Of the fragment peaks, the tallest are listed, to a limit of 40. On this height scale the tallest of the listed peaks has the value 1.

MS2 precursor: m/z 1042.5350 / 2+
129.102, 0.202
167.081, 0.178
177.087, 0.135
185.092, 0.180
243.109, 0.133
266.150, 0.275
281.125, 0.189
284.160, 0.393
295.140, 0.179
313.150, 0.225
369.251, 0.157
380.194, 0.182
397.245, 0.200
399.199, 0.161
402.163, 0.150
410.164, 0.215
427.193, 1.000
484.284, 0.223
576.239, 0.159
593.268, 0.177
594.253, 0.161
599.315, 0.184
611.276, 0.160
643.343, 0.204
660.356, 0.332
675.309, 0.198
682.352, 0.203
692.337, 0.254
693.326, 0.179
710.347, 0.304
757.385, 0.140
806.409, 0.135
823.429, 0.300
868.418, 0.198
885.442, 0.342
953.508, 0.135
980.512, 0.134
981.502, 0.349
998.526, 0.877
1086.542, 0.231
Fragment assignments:
y2 177.087
GAN internal 243.109
PSV-18 internal 266.150
PSV internal 284.160
PSQ-18 internal 295.140
PSQ internal 313.150
PSVI internal 397.245
DTNA internal 402.163
PSQN internal 427.193
b5 484.284
b6 599.315
PSQNPS internal 611.276
y7 660.356
b7-18 682.352
b9-17 868.418
b9 885.442
b10-18 980.512
b10-17 981.502
b10 998.526
y11 1086.542
Best hit: LGANKDTNAIPSQNPSVISSA, 0.90
Modifications: none | Calculated mass: 2083.0546 Da | Bond coverage: 6 of 20 | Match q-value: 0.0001 | Order not fixed by the main ion series: L1-K5, T7-A9, P11-N14, P15-S19, S20-A21

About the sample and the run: Protease used: trypsin. The mass spectrometer used for acquisition was Q Exactive.